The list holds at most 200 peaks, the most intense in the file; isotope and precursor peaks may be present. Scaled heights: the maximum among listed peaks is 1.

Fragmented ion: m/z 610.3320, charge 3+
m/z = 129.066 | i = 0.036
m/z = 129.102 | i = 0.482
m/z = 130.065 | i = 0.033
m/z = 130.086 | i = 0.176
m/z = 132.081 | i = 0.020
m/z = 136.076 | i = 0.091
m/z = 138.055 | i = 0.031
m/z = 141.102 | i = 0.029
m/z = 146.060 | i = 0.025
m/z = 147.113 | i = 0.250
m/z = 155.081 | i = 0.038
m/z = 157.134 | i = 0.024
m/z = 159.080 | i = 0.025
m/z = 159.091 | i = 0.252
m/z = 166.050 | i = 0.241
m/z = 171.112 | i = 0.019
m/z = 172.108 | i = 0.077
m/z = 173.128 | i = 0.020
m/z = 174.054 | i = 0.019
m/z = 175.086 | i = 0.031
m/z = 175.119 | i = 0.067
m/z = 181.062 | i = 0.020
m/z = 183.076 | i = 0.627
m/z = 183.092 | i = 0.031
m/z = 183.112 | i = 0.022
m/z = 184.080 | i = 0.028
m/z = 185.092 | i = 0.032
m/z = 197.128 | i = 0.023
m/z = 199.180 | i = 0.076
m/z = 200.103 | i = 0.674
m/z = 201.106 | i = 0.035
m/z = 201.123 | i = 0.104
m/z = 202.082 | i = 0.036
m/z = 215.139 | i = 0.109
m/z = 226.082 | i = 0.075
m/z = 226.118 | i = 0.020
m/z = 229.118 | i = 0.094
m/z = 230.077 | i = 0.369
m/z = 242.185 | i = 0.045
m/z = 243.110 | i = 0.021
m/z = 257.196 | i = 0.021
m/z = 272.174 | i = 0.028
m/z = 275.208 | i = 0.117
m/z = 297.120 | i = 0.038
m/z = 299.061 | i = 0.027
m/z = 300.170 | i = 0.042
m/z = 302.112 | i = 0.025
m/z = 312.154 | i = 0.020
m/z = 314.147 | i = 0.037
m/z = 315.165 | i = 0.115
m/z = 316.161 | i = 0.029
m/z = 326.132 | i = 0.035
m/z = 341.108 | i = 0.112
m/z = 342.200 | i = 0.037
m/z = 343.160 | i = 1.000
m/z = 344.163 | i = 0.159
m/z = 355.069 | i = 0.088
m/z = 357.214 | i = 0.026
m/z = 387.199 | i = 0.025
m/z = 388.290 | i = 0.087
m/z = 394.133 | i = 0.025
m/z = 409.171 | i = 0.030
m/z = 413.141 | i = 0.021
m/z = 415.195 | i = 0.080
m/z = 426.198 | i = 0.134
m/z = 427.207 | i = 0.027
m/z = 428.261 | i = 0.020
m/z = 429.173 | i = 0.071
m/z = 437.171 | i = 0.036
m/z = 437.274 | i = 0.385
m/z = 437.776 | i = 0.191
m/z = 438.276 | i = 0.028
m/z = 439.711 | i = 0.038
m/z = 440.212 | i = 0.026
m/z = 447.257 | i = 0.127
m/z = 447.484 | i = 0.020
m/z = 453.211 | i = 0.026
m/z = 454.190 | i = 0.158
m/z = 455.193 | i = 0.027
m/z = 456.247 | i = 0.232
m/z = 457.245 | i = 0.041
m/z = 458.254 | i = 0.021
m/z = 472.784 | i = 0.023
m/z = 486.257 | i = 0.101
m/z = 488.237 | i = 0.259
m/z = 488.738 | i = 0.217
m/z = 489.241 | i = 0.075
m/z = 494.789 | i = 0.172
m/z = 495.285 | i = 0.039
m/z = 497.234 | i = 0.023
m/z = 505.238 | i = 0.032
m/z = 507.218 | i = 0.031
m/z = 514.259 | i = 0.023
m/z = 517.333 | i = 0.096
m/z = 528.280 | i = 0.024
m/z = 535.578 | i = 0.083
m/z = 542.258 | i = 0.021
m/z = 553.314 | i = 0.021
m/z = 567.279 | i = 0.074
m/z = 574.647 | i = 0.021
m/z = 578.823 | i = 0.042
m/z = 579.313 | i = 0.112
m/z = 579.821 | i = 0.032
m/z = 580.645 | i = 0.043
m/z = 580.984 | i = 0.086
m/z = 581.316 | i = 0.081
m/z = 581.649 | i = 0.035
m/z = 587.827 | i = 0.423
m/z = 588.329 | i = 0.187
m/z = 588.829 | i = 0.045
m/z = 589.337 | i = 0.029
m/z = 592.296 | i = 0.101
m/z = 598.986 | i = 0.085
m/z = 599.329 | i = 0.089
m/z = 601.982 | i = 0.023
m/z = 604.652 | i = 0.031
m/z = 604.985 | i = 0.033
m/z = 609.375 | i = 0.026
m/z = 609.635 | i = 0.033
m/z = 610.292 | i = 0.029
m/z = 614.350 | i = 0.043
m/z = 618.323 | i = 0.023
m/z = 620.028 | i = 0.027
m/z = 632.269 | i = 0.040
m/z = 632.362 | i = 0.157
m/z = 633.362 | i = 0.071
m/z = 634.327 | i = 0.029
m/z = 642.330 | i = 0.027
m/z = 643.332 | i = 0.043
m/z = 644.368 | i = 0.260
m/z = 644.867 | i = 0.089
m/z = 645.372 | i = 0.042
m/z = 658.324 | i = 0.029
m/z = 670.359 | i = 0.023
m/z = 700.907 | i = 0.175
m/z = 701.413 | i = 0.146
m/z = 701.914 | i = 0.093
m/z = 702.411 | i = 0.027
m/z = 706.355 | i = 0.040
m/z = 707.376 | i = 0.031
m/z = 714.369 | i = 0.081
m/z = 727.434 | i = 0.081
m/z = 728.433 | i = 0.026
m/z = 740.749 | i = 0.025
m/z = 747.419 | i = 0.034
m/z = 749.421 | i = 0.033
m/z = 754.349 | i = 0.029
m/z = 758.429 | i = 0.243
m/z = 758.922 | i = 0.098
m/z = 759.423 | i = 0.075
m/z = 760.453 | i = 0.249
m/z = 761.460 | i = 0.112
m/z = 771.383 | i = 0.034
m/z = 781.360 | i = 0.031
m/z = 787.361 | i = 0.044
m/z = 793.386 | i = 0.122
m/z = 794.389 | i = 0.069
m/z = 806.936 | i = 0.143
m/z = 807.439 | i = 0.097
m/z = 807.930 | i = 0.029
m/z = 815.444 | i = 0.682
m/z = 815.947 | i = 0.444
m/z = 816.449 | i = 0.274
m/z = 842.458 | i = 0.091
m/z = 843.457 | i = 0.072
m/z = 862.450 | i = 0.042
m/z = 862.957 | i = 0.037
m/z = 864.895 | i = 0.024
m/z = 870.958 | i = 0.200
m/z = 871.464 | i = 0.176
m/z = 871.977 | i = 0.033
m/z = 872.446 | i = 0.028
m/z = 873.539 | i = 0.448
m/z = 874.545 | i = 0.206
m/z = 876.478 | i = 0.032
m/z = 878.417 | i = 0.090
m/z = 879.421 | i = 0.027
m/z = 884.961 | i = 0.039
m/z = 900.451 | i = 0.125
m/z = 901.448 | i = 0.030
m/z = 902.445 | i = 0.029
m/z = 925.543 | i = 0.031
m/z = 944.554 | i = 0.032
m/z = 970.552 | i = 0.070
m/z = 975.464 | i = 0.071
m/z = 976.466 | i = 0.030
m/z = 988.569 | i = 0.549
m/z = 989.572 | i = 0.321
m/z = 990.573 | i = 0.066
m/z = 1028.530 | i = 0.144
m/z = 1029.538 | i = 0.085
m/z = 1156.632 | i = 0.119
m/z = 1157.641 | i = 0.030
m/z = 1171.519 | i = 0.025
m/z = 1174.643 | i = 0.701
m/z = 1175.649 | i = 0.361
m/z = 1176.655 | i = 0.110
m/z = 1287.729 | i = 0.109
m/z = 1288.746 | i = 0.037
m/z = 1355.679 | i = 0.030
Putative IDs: {"AQNDLIWN[Deamidated]IKDELKK": "99%"}
Modified residues: deamidation on N8
Molecular formula: C82H133N21O26
Error: +0.6 ppm
Intensity explained: 69%
Cleavages seen: 13 of 14
From protein: Poly [ADP-ribose] polymerase 1 (PARP1, P09874)
Position in protein: 240-254
Species: Homo sapiens
Matched peaks: 129.102: y1-H2O | 130.086: y1-NH3 | 147.113: y1 | 159.091: W immonium | 172.108: a2 | 183.076: b2-NH3 | 184.080: b2-NH3 13C | 200.103: b2 | 201.106: b2 13C | 201.123: int. DL-CO | 202.082: int. ND-CO | 229.118: int. DL | 230.077: int. ND | 242.185: int. IK | 243.110: int. QN | 257.196: y2-H2O | 272.174: int. IW-CO | 275.208: y2 | 297.120: b3-NH3 | 300.170: int. IW | 302.112: int. WN[Deamidated] | 314.147: b3 | 342.200: int. DLI | 343.160: int. NDL | 344.163: int. NDL 13C | 357.214: int. N[Deamidated]IK | 388.290: y3 | 415.195: int. IWN[Deamidated] | 429.173: b4 | 437.274: y7 2+ | 437.776: y7 2+ 13C | 438.276: y7 2+ 13C2 | 456.247: int. NDLI | 486.257: int. IKDE | 494.789: y8 2+ | 514.259: a5 | 517.333: y4 | 528.280: int. DLIW | 542.258: b5 | 578.823: y9-H2O 2+ | 579.313: y9-NH3 2+ | 587.827: y9 2+ | 588.329: y9 2+ 13C | 588.829: y9 2+ 13C2 | 604.652: precursor-NH3 3+ | 604.985: precursor-NH3 3+ 13C | 614.350: y5-H2O | 632.362: y5 | 633.362: y5 13C | 644.368: y10 2+ | 644.867: y10 2+ 13C | 645.372: y10 2+ 13C2 | 700.907: y11 2+ | 701.413: y11 2+ 13C | 701.914: y11 2+ 13C2 | 702.411: y11 2+ 13C3 | 749.421: y12-H2O 2+ | 758.429: y12 2+ | 760.453: y6 | 761.460: y6 13C | 806.936: y13-NH3 2+ | 807.439: y13-NH3 2+ 13C | 815.444: y13 2+ | 815.947: y13 2+ 13C | 816.449: y13 2+ 13C2 | 870.958: y14-NH3 2+ | 871.464: y14-NH3 2+ 13C | 873.539: y7 | 874.545: y7 13C | 970.552: y8-H2O | 988.569: y8 | 989.572: y8 13C | 990.573: y8 13C2 | 1156.632: y9-H2O | 1157.641: y9-H2O 13C | 1174.643: y9 | 1175.649: y9 13C | 1176.655: y9 13C2 | 1287.729: y10

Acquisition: The sample was prepared from Homo sapiens. Sample details: method: label-free. Peptides were produced with trypsin as the protease. The data were collected using HCD fragmentation.